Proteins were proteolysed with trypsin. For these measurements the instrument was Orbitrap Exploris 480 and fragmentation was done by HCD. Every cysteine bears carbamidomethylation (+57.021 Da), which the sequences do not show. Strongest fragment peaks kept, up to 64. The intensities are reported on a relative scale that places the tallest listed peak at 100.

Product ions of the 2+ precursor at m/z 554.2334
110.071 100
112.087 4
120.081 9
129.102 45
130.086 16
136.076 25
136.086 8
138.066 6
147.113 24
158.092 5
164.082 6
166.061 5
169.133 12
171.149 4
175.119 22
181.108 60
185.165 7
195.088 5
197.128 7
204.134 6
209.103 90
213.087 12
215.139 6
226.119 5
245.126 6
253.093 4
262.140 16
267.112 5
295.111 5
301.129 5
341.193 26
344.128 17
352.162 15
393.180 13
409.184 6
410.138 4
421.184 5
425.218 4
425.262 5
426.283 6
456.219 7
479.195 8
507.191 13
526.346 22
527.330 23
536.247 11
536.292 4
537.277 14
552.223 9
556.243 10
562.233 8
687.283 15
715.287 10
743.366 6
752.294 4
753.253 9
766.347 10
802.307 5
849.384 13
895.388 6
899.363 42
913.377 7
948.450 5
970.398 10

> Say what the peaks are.
147.113 -> y(1) | 262.140 -> y(2) | 393.180 -> y(3) | 556.243 -> y(4) | 687.283 -> y(5) | 802.307 -> y(6) | 899.363 -> y(7) | 970.398 -> y(8) | 209.103 -> b(2) | 421.184 -> b(4) | 552.223 -> b(5) | 715.287 -> b(6) | 129.102 -> y(1)-H2O | 130.086 -> y(1)-NH3 | 181.108 -> a(2) | 213.087 -> int(PD) | 295.111 -> int(MY) | 344.128 -> int(PDM) | 410.138 -> int(DMY) | 507.191 -> int(PDMY) | 753.253 -> int(PDMYMD) | 110.071 -> immonium H | 136.076 -> immonium Y

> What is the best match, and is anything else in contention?
HAPDMYMDK
Match probability: 99%

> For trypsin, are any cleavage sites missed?
Missed cleavages: none.